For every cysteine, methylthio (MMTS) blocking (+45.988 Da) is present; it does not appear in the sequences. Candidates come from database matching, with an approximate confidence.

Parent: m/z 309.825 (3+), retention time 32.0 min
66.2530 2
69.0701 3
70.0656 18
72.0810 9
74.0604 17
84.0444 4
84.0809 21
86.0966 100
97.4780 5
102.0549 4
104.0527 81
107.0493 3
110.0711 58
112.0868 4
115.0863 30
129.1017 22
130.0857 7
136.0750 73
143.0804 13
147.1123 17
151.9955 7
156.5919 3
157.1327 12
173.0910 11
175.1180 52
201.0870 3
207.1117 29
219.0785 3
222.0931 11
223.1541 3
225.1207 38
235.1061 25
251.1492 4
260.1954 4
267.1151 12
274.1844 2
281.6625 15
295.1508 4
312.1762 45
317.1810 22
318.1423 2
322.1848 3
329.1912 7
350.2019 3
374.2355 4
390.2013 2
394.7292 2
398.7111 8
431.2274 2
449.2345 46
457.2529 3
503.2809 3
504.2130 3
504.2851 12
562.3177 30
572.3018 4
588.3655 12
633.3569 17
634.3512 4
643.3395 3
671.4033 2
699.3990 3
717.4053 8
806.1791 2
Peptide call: MYALHHR, confident, 99%
Chemical formula: C41H62N14O9S | Calculated mass: 926.4545 Da | Share of listed intensity explained: 69% | Bonds covered: 6 of 6 | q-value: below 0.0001 | Protein match: Sphingosine-1-phosphate lyase (DPL1, Q05567) | Location: 248-254 | Species: Saccharomyces cerevisiae | Precursor neutral mass: 926.453 Da
Peak annotations:
L/I immonium: 86.0966
M immonium: 104.0527
H immonium: 110.0711
R-17 immonium: 112.0868
Y immonium: 136.0750
y2^2+: 156.5919
y1: 175.1180
YA-28 internal: 207.1117
LH-28 internal: 223.1541
y3^2+: 225.1207
YA internal: 235.1061
LH internal: 251.1492
a2: 267.1151
y4^2+: 281.6625
y2-17: 295.1508
y2: 312.1762
y5^2+: 317.1810
ALH internal: 322.1848
y6-17^2+: 390.2013
y6^2+: 398.7111
y3-18: 431.2274
y3: 449.2345
y4: 562.3177
y5: 633.3569

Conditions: Species: Saccharomyces cerevisiae. Recorded for this sample: material: whole cell lysate, affinity pulldown eluate; medium: YPD; time: mid-exponential phase. Proteolytic enzyme: trypsin. Instrument used: Q Exactive.